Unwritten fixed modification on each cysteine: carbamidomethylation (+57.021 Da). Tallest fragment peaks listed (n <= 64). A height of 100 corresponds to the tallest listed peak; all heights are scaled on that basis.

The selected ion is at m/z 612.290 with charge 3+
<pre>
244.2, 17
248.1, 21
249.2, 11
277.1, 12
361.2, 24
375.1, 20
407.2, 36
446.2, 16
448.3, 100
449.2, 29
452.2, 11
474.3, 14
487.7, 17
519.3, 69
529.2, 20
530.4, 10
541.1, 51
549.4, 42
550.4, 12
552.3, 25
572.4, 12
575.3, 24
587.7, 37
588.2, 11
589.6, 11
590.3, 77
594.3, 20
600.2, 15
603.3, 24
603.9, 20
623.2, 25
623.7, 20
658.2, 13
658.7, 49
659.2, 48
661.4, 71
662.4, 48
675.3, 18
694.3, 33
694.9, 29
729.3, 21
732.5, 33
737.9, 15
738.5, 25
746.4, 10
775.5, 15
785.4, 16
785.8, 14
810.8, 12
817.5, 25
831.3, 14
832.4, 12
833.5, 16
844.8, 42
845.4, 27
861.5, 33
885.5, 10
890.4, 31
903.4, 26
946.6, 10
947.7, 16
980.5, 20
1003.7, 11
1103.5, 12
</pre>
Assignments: 248.1 = y2 +TK | 361.2 = y3 +L | 448.3 = y4 +S | 519.3 = y5 +A | 590.3 = y6 +A | 661.4 = y7 +A | 732.5 = y8 +A | 861.5 = y9 +E | 375.1 = b4 | 446.2 = b5 +A | 575.3 = b6 +E | 903.4 = b10 | 452.2 = b10^2 | 487.7 = b11^2 +A | 1103.5 = b12 +E | 552.3 = b12^2 | 587.7 = b13^2 +A | 623.2 = b14^2 +A | 658.7 = b15^2 +A | 694.3 = b16^2 +A | 737.9 = b17^2 +S | 844.8 = b19^2 +LT | 572.4 = y6-H2O | 785.4 = b18-H2O^2 | 449.2 = y4 iso1
Suggested sequence: SSAEAEGEAAAEAAAASLTK (confidence 99%)
Modifications: none
Intensity explained: 51%
Bonds covered: 13 of 19
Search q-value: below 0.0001
Measured neutral mass: 1833.848 Da
Stretches of unproven order: S1-E4, G7-A10

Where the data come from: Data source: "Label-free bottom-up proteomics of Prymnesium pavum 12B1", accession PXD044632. Sample origin: Prymnesium parvum. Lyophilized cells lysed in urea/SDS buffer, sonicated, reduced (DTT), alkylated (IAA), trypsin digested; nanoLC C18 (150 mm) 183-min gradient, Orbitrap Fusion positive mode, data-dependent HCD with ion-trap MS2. Sample details: strain: 12B1; material: lyophilized cell pellet; extract: tryptic peptides (urea/SDS lysate). Proteins were cut into peptides with trypsin. Acquisition: CID on Orbitrap Fusion. The fragment scans are low resolution (about ±0.5 m/z).